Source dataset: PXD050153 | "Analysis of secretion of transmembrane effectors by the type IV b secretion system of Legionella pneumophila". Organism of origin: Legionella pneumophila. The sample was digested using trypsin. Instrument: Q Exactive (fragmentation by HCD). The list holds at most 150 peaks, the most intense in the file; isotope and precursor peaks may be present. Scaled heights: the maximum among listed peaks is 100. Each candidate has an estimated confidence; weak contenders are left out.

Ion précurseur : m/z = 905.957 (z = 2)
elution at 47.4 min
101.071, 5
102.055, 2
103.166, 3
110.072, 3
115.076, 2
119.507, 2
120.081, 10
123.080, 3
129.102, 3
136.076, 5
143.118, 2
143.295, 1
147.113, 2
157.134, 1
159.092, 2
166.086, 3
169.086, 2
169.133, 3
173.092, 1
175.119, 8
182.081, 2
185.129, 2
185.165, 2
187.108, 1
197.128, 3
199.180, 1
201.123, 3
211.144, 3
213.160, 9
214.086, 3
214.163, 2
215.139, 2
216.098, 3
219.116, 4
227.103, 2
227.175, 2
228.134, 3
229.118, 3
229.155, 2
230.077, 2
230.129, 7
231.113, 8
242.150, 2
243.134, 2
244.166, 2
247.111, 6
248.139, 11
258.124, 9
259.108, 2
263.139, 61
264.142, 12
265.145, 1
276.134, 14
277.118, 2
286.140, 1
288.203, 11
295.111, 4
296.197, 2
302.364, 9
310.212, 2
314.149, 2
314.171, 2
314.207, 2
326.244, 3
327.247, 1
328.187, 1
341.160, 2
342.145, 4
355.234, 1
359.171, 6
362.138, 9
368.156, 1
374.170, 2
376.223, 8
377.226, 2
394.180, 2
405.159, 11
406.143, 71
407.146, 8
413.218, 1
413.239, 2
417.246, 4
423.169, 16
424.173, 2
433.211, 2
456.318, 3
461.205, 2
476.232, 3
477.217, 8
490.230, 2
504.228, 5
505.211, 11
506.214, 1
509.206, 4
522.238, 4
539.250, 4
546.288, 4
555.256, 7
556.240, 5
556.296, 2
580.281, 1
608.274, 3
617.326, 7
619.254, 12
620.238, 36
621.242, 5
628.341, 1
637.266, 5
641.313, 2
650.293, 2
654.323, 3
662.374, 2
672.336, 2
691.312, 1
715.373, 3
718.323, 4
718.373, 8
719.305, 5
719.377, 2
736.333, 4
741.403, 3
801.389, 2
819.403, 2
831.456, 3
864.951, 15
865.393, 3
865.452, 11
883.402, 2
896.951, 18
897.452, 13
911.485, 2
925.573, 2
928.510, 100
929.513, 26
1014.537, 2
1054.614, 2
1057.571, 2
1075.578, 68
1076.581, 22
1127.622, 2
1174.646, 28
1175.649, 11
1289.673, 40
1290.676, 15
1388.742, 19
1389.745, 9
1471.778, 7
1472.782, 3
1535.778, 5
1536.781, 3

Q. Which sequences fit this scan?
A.
1) QFM(ox)VDVFPLTAEEIR, probability 0.99

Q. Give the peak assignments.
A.
175.119 → y1
288.203 → y2
417.246 → y3
546.288 → y4
617.326 → y5
718.373 → y6
831.456 → y7
928.510 → y8
1075.578 → y9
1174.646 → y10
1289.673 → y11
1388.742 → y12
1535.778 → y13
276.134 → b2
423.169 → b3
522.238 → b4
637.266 → b5
736.333 → b6
883.402 → b7
911.485 → y8-NH3
1057.571 → y9-H2O
1471.778 → y13-CH4SO
258.124 → b2-H2O
259.108 → b2-NH3
359.171 → b3-CH4SO
405.159 → b3-H2O
406.143 → b3-NH3
504.228 → b4-H2O
505.211 → b4-NH3
619.254 → b5-H2O
620.238 → b5-NH3
672.336 → b6-CH4SO
718.323 → b6-H2O
719.305 → b6-NH3
819.403 → b7-CH4SO
865.393 → b7-H2O
101.071 → a1
248.139 → a2
896.951 → prec-H2O(2+)
173.092 → internal TA
197.128 → internal LT-H2O
211.144 → internal PL
215.139 → internal LT
219.116 → internal M(ox)V-CO
243.134 → internal EI
247.111 → internal M(ox)V
295.111 → internal FM(ox)
314.171 → internal VDV
362.138 → internal M(ox)VD
394.180 → internal FM(ox)V
461.205 → internal M(ox)VDV
509.206 → internal FM(ox)VD
641.313 → internal PLTAEE
102.055 → imm(E)
120.081 → imm(F)
407.146 → b3-NH3 isotope
424.173 → b3 isotope
506.214 → b4-NH3 isotope
621.242 → b5-NH3 isotope
719.377 → y6 isotope
897.452 → prec-H2O(2+) isotope
929.513 → y8 isotope
1076.581 → y9 isotope
1175.649 → y10 isotope
1290.676 → y11 isotope
1389.745 → y12 isotope
1472.782 → y13-CH4SO isotope
1536.781 → y13 isotope

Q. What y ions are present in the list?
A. y1, y2, y3, y4, y5, y6, y7, y8, y9, y10, y11, y12 and y13.

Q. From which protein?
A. Type IV pilus secretin PilQ (I8Y58_000459, A0AAN5KP38), residues 245 to 259; the same sequence is also encoded elsewhere (other genes: 4).

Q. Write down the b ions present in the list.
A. b2, b3, b4, b5, b6 and b7.

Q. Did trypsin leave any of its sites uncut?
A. The peptide contains none.